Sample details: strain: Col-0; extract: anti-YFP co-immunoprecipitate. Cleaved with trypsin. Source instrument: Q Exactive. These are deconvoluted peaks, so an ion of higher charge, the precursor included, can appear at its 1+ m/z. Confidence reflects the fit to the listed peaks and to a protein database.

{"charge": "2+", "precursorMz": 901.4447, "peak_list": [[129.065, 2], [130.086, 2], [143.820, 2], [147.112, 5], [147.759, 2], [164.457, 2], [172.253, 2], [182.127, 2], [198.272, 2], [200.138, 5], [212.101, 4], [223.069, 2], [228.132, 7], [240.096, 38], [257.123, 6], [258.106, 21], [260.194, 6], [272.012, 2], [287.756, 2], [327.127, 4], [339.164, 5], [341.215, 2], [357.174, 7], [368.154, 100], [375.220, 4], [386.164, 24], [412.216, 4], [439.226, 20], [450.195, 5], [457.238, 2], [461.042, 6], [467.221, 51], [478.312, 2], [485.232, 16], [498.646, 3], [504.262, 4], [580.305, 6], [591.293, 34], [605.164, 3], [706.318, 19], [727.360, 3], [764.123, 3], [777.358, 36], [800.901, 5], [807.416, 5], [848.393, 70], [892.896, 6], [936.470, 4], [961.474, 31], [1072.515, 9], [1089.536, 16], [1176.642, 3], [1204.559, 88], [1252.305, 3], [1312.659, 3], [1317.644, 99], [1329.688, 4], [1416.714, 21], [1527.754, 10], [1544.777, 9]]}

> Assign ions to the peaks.
147.11 (y1), 260.19 (y2), 375.22 (y3), 504.26 (y4), 591.29 (y5), 706.32 (y6), 777.36 (y7), 848.39 (y8), 961.47 (y9), 1089.54 (y10), 1204.56 (y11), 1317.64 (y12), 1416.71 (y13), 1544.78 (y14), 258.11 (b2), 386.16 (b3), 485.23 (b4), 130.09 (y1-NH3), 1072.52 (y10-NH3), 1527.75 (y14-NH3), 240.10 (b2-H2O), 368.15 (b3-H2O), 467.22 (b4-H2O), 580.31 (b5-H2O), 936.47 (b8-H2O), 457.24 (a4), 200.14 (int QV-CO), 228.13 (int QV), 257.12 (int QQ), 341.22 (int QVI), 357.17 (int IDQ)

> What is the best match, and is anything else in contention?
EQQVIDQLAADSEDLK
Posterior probability: 99%